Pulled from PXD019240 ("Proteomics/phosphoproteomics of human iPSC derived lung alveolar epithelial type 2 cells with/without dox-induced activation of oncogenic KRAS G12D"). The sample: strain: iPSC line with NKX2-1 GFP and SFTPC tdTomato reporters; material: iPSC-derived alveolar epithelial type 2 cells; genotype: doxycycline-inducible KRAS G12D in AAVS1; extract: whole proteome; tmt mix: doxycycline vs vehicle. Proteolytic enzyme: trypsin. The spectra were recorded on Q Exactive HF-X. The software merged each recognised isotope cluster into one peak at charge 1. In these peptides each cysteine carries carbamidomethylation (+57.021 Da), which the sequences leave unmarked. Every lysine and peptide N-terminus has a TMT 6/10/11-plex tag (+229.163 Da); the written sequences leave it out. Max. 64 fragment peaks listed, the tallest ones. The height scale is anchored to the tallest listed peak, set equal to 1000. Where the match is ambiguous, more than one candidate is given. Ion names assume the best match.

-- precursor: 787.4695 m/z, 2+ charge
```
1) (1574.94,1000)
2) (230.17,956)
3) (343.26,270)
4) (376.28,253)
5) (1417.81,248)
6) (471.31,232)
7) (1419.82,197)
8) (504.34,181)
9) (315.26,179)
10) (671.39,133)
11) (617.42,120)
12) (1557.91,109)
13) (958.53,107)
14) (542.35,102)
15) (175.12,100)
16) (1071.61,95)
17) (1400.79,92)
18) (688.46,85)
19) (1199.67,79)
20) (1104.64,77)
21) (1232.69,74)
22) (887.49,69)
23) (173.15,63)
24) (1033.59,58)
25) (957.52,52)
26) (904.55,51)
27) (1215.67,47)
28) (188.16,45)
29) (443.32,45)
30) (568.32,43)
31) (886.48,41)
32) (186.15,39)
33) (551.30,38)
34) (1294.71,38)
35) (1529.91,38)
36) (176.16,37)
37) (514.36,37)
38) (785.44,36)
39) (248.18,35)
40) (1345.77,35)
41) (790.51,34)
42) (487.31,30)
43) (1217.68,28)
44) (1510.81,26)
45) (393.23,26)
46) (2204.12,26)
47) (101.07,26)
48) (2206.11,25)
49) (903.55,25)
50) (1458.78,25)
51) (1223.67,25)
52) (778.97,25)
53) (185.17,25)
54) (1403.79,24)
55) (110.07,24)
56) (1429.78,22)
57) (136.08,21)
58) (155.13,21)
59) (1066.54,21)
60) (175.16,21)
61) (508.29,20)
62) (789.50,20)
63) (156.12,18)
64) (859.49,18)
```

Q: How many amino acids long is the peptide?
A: The peptide has 10 residues.

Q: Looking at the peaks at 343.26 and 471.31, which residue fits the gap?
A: The separation is 128.05, consistent with glutamine (Q) at residue mass 128.06.

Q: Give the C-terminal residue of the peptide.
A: Lysine [K].

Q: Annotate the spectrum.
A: immonium Q (101.07) | tag ion (230.17) | a1 (315.26) | b1 (343.26) | y1 (376.28) | a2 (443.32) | b2 (471.31) | y2-NH3 (487.31) | y2 (504.34) | y7-NH3++ (508.29) | a3 (514.36) | b3 (542.35) | y3 (617.42) | b4 (671.39) | y4 (688.46) | b5 (785.44) | y5 (789.50) | b6 (886.48) | y6 (903.55) | b7 (957.52)

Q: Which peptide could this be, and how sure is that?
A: LQAENTALQK (very high, 99%)

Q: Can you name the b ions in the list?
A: b1, b2, b3, b4, b5, b6 and b7.

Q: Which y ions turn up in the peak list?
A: y1, y2, y3, y4, y5 and y6.

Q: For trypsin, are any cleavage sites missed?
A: None.